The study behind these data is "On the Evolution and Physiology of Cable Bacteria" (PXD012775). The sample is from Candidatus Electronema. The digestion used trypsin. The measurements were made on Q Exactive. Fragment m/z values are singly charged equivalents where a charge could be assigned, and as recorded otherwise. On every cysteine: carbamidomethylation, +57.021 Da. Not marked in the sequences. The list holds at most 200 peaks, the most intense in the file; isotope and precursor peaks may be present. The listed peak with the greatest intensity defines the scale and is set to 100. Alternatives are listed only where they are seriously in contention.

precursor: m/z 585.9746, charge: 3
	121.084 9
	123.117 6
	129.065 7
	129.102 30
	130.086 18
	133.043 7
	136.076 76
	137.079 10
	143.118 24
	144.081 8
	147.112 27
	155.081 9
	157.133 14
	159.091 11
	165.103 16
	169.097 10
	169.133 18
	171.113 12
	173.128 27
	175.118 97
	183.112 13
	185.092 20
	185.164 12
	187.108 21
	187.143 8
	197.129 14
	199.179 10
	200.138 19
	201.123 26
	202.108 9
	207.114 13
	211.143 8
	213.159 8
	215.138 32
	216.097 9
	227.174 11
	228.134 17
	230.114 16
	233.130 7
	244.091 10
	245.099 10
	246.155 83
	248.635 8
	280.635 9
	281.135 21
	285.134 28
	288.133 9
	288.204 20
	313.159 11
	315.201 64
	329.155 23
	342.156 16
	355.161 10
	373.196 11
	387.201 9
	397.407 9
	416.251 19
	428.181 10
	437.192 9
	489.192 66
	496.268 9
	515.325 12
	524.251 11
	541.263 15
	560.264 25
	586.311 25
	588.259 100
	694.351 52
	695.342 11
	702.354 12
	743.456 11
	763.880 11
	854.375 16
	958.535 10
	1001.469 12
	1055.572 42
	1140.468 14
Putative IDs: {"HFGM[Oxidation]VIPSENIVTPAK": "firm"}
PTMs: oxidation on M4
Calculated mass: 1754.9025 Da
Precursor error: -0.3 ppm
Matched intensity: 33%
Bonds covered: 8 of 15
From protein: Cobalt/nickel transport protein (CDV28_101111, A0A521G5B2)
Position in protein: 23-38
Cleavage: one end was not made by the enzyme
Peak labels:
147.112,y1
315.201,y3
416.251,y4
1055.572,y10
285.134,b2
342.156,b3
489.192,b4
245.099,b4++
588.259,b5
129.102,y1-H2O
130.086,y1-NH3
200.138,y2-H2O
201.123,y2-NH3
560.264,a5
541.263,int. PSENI